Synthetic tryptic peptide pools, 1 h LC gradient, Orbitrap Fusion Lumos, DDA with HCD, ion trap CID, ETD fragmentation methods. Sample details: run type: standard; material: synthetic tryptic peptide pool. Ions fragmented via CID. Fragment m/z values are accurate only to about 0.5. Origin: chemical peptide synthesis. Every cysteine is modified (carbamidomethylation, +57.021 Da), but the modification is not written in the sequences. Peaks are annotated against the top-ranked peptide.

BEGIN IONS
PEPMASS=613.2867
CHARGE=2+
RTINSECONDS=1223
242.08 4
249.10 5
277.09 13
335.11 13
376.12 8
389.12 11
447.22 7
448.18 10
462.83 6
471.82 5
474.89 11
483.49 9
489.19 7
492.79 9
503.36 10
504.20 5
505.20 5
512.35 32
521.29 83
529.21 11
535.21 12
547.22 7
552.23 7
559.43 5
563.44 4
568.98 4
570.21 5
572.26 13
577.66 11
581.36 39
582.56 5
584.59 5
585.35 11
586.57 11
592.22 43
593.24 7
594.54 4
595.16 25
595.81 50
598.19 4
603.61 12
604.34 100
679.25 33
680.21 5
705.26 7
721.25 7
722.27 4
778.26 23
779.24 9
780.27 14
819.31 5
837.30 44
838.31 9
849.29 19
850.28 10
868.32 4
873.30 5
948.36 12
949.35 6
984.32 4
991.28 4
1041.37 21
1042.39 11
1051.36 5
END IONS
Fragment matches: y2 335.11, y3 448.18, y4 535.21, y5 592.22, y6 679.25, y7 780.27, y8 837.30, y9 984.32, y9^2 492.79, y10 1041.37, y10^2 521.29, y11^2 577.66, b3 242.08, b4 389.12, b6 547.22, b9 778.26, b11 1051.36, y8-18 819.31, y10-18^2 512.35, b6-18 529.21, b10-18 873.30, parent-18^2 604.34, y5 13C 593.24, y6 13C 680.21, b9 13C 779.24, y8 13C 838.31, y10 13C 1042.39
First choice: ALGM(ox)GTSGSLCR
Confidence: 99%
Other candidates: none found
Chemical formula: C47H84N16O18S2
Monoisotopic mass: 1224.5591 Da
Precursor error: -0.2 ppm
Explained intensity: 59%
Cleavages seen: 11 of 11
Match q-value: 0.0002
Neutral mass: 1224.559 Da